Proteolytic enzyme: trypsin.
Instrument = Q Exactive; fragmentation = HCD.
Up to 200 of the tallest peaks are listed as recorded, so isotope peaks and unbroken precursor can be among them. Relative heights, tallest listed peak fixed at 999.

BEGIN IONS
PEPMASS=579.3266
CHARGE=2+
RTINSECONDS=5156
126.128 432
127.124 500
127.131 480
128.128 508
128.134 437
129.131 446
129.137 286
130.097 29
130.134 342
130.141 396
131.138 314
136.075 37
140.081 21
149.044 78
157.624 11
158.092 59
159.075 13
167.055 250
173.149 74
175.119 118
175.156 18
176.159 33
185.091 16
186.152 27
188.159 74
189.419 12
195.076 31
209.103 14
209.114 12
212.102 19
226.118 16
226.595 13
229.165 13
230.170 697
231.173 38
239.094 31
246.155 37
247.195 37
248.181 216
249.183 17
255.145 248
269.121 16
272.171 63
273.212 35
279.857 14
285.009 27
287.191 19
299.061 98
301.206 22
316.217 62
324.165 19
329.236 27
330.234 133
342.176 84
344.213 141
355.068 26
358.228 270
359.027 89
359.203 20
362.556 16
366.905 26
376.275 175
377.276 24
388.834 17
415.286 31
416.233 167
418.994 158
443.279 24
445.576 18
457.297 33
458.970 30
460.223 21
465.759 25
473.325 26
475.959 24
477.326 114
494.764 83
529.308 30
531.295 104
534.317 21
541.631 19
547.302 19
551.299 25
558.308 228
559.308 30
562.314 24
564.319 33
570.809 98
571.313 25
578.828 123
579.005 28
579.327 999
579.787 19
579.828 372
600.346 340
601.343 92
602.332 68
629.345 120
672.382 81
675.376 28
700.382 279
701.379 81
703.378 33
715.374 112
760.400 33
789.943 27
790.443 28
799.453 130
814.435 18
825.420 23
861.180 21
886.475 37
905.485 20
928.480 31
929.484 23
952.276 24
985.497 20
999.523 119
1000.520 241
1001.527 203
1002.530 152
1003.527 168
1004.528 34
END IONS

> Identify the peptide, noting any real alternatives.
(+229.16)-NVDAAVSPR
Confidence in the match: firm

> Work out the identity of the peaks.
126.128 -> reporter ion, 127.124 -> reporter ion, 127.131 -> reporter ion, 128.128 -> reporter ion, 128.134 -> reporter ion, 129.131 -> reporter ion, 129.137 -> reporter ion, 130.134 -> reporter ion, 130.141 -> reporter ion, 131.138 -> reporter ion, 158.092 -> y1-NH3, 175.119 -> y1, 230.170 -> tag ion, 231.173 -> tag ion isotope, 255.145 -> y2-NH3, 272.171 -> y2, 316.217 -> a1, 342.176 -> y3-NH3, 344.213 -> b1, 359.203 -> y3, 415.286 -> a2, 443.279 -> b2, 529.308 -> y5, 558.308 -> b3, 559.308 -> b3 isotope, 570.809 -> parent-NH3(2+), 571.313 -> parent-NH3(2+) isotope, 579.327 -> parent(2+), 579.828 -> parent(2+) isotope, 600.346 -> y6, 629.345 -> b4, 672.382 -> a5, 700.382 -> b5, 701.379 -> b5 isotope, 715.374 -> y7, 799.453 -> b6, 814.435 -> y8, 886.475 -> b7

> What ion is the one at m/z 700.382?
m/z 700.382 represents b5, namely the first 5 residues (NVDAA), charge 1+.